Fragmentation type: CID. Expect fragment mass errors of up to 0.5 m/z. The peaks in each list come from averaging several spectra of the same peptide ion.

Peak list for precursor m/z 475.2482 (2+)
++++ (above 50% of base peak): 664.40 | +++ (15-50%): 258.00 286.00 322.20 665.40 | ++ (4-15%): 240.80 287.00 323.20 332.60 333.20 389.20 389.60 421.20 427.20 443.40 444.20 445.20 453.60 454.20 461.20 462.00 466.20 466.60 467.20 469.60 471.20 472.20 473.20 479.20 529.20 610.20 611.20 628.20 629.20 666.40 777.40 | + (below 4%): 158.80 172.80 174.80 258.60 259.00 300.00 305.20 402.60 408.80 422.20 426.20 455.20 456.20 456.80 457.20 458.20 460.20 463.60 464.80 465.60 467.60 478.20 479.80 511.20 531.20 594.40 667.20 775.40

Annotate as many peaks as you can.
322.20  y2 +FR
421.20  y3 +V
478.20  y4 +G
664.40  y5 +W
777.40  y6 +L
389.20  y6(2+)
286.00  b3 +DGL
472.20  b4 +W
529.20  b5 +G
628.20  b6 +V
775.40  b7 +F
461.20  y4-17
454.20  b4-18
511.20  b5-18
610.20  b6-18
258.00  a3
444.20  a4
466.20  prec-18(2+)
422.20  y3 isotope
455.20  b4-18 isotope
473.20  b4 isotope
665.40  y5 isotope

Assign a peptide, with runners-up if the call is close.
DGLWGVFR
Confidence in the match: confident, 99%

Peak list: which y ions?
y2, y3, y4, y5 and y6.